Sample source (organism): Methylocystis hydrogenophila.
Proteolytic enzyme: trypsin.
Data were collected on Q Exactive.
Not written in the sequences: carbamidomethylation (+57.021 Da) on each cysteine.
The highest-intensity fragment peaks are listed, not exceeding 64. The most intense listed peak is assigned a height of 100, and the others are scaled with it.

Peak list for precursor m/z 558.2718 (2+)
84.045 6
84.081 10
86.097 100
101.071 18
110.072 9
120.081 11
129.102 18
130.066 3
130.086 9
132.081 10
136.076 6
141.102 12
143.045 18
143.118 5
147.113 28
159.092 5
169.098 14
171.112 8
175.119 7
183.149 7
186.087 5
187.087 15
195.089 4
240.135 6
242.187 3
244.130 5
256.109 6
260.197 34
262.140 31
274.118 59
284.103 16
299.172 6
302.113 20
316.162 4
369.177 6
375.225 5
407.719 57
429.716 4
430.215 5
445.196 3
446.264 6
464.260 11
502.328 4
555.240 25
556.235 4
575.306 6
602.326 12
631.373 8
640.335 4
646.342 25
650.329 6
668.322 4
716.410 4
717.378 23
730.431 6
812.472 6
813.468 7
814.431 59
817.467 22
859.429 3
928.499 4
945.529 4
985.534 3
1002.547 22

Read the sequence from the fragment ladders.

With m/z 558.2718 and charge 2+, the precursor has a neutral mass of 1114.529 Da.

Stepping through the y ions from the C-terminus, beginning from water plus a proton (19.018):
y1 147.113: +128.095 = K
y2 260.197: +113.084 = L/I
y3 375.225: +115.028 = D
y4 446.264: +71.039 = A
y5 575.306: +129.042 = E
y6 646.342: +71.036 = A
y7 717.378: +71.036 = A
y8 814.431: +97.053 = P
MH+ minus the last y ion: 301.11 = a gap, perhaps D + W

Sequence with mass gaps: {301.11}PAAEADLK. I and L are not distinguished.

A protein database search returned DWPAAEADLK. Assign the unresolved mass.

301.11: DW, 301.106 by calculation
Its calculated mass is 1114.529 Da, and the precursor gives 1114.529.

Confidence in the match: very high, 99%
What each peak is:
- 86.097: immonium L/I
- 814.431: y8
- 274.118: a2
- 407.719: y8 2+
- 260.197: y2
- 147.113: y1
- 555.240: internal PAAEAD
- 646.342: y6
- 717.378: y7
- 302.113: b2
- 129.102: y1-H2O
- 284.103: b2-H2O
- 169.098: internal PA
- 141.102: internal PA-CO
- 84.081: immonium K-NH3
- 130.086: y1-NH3
- 84.045: immonium E-H2O
- 575.306: y5
- 240.135: internal PAA
- 369.177: internal PAAE
- 446.264: y4
- 159.092: immonium W
- 375.225: y3
- 242.187: y2-H2O